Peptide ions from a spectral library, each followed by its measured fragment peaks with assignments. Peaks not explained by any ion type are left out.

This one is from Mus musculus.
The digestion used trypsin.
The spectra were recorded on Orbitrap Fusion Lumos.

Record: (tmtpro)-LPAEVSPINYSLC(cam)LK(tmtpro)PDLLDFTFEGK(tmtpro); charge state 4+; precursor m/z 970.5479
102.056	52	Imm-E
120.081	171	Imm-F
136.076	106	Imm-Y
183.150	217	internal PI-CO
211.145	112	internal PI
213.088	131	internal PD
221.130	94	internal FT-CO
249.125	83	internal FT
250.119	63	internal NY-CO
278.115	79	internal NY
298.140	87	internal PAE
305.216	422	whole tag
325.189	355	internal PIN
326.171	143	internal PDL
390.306	163	a(1)
412.220	81	internal SPIN
418.301	999	b(1)
488.253	57	internal PINY
508.344	738	y(2)
546.396	90	internal LK(tmtpro)
554.284	137	internal PDLLD
575.286	83	internal PINYS
586.391	259	b(3)
619.376	67	y(3)-H2O
637.387	469	y(3)
687.441	57	a(4)
706.427	248	internal C(cam)LK(tmtpro)
715.434	840	b(4)
784.457	383	y(4)
786.508	50	a(5)
814.503	525	b(5)
819.511	100	internal LC(cam)LK(tmtpro)
883.525	358	b(6)-H2O
885.507	186	y(5)
901.535	914	b(6)
1009.588	72	y(12)²⁺
1032.576	122	y(6)
1111.672	122	b(8)
1225.714	72	b(9)
1585.853	101	y(11)
Confidence: 0.99

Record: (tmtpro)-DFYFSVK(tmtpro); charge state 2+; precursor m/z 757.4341
120.081	337	Imm-F
136.076	181	Imm-Y
305.216	349	whole tag
420.244	999	b(1)
451.323	976	y(1)
539.318	195	a(2)
550.395	259	y(2)
567.313	539	b(2)
637.424	570	y(3)
702.380	494	a(3)
730.376	699	b(3)
784.502	334	y(4)
849.457	307	a(4)
877.445	577	b(4)
946.467	319	b(5)-H2O
964.479	472	b(5)
1045.535	203	b(6)-H2O
1063.554	92	b(6)
1094.622	131	y(6)
Confidence: 0.99

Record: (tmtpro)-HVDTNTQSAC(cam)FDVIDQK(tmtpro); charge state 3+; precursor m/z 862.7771
110.072	152	Imm-H
120.081	165	Imm-F
198.089	140	internal TN-H2O
216.099	143	internal TN
232.076	196	internal AC(cam)
280.113	252	internal C(cam)F-CO
305.215	207	whole tag
308.107	139	internal C(cam)F
328.690	323	b(3)²⁺
362.172	103	internal FDV
370.207	175	b(4)-H2O²⁺
379.210	106	b(4)²⁺
414.281	164	a(1)
423.136	470	internal C(cam)FD
427.230	131	b(5)-H2O²⁺
436.235	349	b(5)²⁺
442.276	658	b(1)
451.322	754	y(1)
477.755	824	b(6)-H2O²⁺
486.758	424	b(6)²⁺
541.347	508	b(2)
541.787	268	b(7)-H2O²⁺
542.280	134	b(7)-NH3²⁺
550.790	277	b(7)²⁺
562.355	394	y(2)-NH3
579.383	695	y(2)
585.299	659	b(8)-H2O²⁺
594.306	308	b(8)²⁺
620.820	339	b(9)-H2O²⁺
656.372	609	b(3)
694.407	999	y(3)
739.407	148	b(4)-H2O
757.423	166	b(4)
807.490	585	y(4)
871.454	449	b(5)
906.567	153	y(5)
954.499	179	b(6)-H2O
972.511	206	b(6)
1021.587	158	y(6)
1100.568	180	b(7)
1169.595	204	b(8)-H2O
1187.596	118	b(8)
Confidence: 0.99